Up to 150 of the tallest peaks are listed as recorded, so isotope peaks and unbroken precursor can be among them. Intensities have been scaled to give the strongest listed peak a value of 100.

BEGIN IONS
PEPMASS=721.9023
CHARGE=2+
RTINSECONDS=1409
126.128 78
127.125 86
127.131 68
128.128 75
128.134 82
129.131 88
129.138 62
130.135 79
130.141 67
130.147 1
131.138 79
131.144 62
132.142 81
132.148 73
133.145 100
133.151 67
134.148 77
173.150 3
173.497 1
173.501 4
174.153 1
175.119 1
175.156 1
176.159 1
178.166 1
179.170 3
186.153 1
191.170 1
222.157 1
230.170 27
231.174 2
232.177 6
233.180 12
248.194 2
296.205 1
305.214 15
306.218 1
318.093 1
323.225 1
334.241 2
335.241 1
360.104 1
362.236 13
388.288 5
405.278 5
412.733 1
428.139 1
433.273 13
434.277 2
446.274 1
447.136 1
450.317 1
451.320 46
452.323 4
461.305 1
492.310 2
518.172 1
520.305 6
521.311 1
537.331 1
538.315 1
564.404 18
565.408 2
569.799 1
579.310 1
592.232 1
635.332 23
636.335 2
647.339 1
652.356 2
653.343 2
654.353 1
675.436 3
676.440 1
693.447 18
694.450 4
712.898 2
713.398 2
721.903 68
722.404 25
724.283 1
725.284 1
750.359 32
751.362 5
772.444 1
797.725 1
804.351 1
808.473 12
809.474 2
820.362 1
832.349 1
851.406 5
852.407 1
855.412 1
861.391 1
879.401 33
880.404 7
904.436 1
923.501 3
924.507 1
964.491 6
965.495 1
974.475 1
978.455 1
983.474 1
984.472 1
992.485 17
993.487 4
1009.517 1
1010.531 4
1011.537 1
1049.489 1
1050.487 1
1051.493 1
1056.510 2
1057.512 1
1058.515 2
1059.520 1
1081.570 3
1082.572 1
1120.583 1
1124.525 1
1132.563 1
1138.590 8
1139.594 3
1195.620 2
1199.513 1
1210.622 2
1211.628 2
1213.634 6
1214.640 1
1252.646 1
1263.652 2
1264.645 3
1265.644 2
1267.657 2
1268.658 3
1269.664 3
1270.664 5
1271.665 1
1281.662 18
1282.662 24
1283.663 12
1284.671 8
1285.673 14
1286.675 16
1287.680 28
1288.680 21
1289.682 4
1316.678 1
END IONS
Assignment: [TMTpro]-GASDDEIK[TMTpro]
Confidence in the match: very strong
Close rivals: none in contention
Elemental formula: C49[13C]14H105N11[15N]4O22
Share of listed intensity explained: 84%
Backbone bonds with an ion: 7 of 7
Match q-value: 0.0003
Organism: Rattus norvegicus
Measured neutral mass: 1441.790 Da
Interpreted peaks: 126.128 = reporter, 127.125 = reporter, 127.131 = reporter, 128.128 = reporter, 128.134 = reporter, 129.131 = reporter, 129.138 = reporter, 130.135 = reporter, 130.141 = reporter, 130.147 = reporter, 131.138 = reporter, 131.144 = reporter, 132.142 = reporter, 132.148 = reporter, 133.145 = reporter, 133.151 = reporter, 134.148 = reporter, 305.214 = cleaved tag, 306.218 = cleaved tag+i, 318.093 = int(SDD), 334.241 = a1, 335.241 = a1+i, 360.104 = int(DDE), 362.236 = b1, 405.278 = a2, 433.273 = b2, 434.277 = b2+i, 447.136 = int(SDDE), 451.320 = y1, 452.323 = y1+i, 492.310 = a3, 520.305 = b3, 521.311 = b3+i, 564.404 = y2, 565.408 = y2+i, 635.332 = b4, 636.335 = b4+i, 675.436 = y3-H2O, 676.440 = y3-H2O+i, 693.447 = y3, 694.450 = y3+i, 712.898 = precursor-H2O²⁺, 713.398 = precursor-H2O²⁺+i, 721.903 = precursor²⁺, 722.404 = precursor²⁺+i, 750.359 = b5, 751.362 = b5+i, 808.473 = y4, 809.474 = y4+i, 851.406 = a6, 852.407 = a6+i, 861.391 = b6-H2O, 879.401 = b6, 880.404 = b6+i, 923.501 = y5, 924.507 = y5+i, 964.491 = a7, 965.495 = a7+i, 974.475 = b7-H2O, 992.485 = b7, 993.487 = b7+i, 1010.531 = y6, 1011.537 = y6+i, 1081.570 = y7, 1082.572 = y7+i

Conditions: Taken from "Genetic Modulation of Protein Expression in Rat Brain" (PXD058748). Organism: Rattus norvegicus. Conditions of this sample: material: whole brain. Proteolysis was carried out with trypsin. MS/MS on Orbitrap Fusion, fragmentation by HCD.